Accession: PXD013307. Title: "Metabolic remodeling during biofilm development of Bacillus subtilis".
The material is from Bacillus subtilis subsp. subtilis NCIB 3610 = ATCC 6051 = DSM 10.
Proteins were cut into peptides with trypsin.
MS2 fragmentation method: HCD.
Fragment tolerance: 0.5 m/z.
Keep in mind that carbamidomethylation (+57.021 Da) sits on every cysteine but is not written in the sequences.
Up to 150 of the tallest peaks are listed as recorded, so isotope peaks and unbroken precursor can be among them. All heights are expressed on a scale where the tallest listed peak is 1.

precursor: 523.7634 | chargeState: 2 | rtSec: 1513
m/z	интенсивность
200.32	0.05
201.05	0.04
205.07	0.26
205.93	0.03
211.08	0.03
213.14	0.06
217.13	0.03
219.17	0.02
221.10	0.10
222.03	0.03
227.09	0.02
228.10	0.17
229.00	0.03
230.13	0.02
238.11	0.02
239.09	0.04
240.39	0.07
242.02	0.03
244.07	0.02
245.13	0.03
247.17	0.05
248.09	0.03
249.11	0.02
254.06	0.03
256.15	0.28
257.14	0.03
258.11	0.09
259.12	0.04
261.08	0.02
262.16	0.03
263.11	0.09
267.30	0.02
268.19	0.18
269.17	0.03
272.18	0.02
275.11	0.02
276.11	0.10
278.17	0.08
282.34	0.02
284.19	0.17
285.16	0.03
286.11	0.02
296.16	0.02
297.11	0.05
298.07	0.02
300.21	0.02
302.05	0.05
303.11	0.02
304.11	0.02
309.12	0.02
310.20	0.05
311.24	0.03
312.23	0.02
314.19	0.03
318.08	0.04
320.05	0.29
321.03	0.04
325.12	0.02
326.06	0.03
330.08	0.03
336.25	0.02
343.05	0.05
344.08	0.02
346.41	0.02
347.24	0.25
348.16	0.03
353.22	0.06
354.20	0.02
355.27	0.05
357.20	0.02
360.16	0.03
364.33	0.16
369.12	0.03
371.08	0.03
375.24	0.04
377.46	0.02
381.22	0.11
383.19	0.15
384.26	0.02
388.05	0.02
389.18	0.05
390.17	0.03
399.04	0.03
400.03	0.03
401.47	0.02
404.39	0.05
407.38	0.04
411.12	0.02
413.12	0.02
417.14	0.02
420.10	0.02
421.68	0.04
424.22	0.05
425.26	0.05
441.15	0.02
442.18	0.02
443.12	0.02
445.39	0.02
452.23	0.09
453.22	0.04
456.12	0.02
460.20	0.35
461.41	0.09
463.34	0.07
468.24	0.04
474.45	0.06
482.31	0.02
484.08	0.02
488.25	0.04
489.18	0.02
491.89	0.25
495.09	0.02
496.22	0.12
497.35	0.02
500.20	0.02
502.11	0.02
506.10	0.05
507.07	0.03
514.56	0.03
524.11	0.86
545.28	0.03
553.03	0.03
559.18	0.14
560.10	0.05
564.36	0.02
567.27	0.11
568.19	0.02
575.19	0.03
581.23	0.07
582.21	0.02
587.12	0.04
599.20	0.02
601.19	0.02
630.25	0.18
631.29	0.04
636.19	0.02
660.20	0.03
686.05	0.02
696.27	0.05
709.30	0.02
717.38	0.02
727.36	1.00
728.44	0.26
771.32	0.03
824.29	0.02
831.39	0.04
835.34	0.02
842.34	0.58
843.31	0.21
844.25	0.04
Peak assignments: b2+ = 205.07; y2-H2O+ = 258.11; y2+ = 276.11; b3-H2O+ = 302.05; b3+ = 320.05; y3+ = 347.24; y7++ = 364.33; b4-H2O+ = 399.04; b4+ = 417.14; y4+ = 460.20; y5+ = 559.18; y5+ M+1 = 560.10; b6+ = 587.12; y6+ = 630.25; y6+ M+1 = 631.29; y7+ = 727.36; y7+ M+1 = 728.44; b8+ = 771.32; y8+ = 842.34; y8+ M+1 = 843.31
Candidates:
* GM[Oxidation]DPAVLAEK (99%)
Mods: oxidation on M2
Calculated mass: 1045.5114 Da
Backbone bonds with an ion: 7 of 9
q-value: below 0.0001
Species: Bacillus subtilis
Precursor neutral mass: 1045.512 Da